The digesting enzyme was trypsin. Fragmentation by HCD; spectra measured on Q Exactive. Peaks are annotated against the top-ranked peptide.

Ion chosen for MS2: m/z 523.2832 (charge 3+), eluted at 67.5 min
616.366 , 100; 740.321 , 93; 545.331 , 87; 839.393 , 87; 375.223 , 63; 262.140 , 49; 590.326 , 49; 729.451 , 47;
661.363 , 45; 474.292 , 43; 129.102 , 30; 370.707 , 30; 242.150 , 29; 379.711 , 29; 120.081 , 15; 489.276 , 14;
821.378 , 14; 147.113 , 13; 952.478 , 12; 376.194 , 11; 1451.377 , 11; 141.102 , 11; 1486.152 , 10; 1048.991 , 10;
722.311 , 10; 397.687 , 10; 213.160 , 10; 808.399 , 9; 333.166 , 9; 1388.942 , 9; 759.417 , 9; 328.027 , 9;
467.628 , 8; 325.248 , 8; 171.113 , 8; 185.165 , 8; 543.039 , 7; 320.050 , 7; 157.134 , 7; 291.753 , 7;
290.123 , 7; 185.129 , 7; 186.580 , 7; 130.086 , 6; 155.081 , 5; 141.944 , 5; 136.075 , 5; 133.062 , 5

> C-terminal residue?
K = lysine.

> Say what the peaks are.
y1+ +K 147.113, y2+ +D 262.140, y3+ +L 375.223, y4+ +V 474.292, y5+ +A 545.331, y6+ +A 616.366, y7+ +L 729.451, b7+ 740.321, b8+ +V 839.393, b9+ +L 952.478, y1-H2O+ 129.102, y1-NH3+ 130.086, b7-H2O+ 722.311, b8-H2O+ 821.378, internal-LA-CO 157.134, internal-AV 171.113, internal-LA 185.129, internal-VL-CO 185.165, internal-VL 213.160, internal-AAV 242.150

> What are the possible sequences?
GSLHTDEVLAAVLDK
How sure: very high

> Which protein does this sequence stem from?
Enoyl-CoA hydratase (THSYN_30760, A0A2K8UIC4), residues 256 to 270.

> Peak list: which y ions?
y1, y2, y3, y4, y5, y6 and y7.